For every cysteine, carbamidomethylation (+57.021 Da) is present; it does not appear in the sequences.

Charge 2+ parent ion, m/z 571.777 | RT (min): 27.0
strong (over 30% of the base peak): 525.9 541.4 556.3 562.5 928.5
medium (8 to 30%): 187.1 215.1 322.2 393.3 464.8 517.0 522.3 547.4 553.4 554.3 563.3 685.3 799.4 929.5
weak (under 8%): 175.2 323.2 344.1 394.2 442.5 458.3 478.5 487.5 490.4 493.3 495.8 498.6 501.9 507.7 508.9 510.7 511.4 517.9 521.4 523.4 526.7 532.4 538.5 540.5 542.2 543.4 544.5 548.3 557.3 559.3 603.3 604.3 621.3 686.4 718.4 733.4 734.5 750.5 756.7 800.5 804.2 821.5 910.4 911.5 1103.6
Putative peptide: TLENYEAFR, probability 99%
Mods: none
Calculated mass: 1141.5404 Da
Matched intensity: 51%
Backbone bonds with an ion: 8 of 8
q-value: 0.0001
Source protein: Uncharacterized protein (Tb08.28L1.130, Q57YZ6)
Species: Trypanosoma brucei
Marked peaks: 175.2 -> y1, 187.1 -> a2, 215.1 -> b2, 322.2 -> y2, 344.1 -> b3, 393.3 -> y3, 394.2 -> y3 13C, 458.3 -> b4, 464.8 -> y7^2, 521.4 -> y8^2, 522.3 -> y4, 523.4 -> y4 13C, 562.5 -> precursor-H2O^2, 603.3 -> b5-H2O, 604.3 -> b5-NH3, 621.3 -> b5, 685.3 -> y5, 686.4 -> y5 13C, 733.4 -> b6-NH3, 750.5 -> b6, 799.4 -> y6, 800.5 -> y6 13C, 910.4 -> y7-H2O, 928.5 -> y7, 929.5 -> y7 13C

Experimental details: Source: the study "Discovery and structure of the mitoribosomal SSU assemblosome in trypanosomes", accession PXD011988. Sample organism: Trypanosoma brucei brucei TREU927. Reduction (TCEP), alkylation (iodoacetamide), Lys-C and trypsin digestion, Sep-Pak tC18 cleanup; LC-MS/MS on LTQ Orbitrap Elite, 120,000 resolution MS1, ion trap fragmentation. Conditions of this sample: strain: TREU927; material: affinity-purified mitoribosomal small subunit assembly intermediate. Proteolysis: trypsin. Instrument: LTQ Orbitrap Elite. Fragment m/z values are accurate only to about 0.5.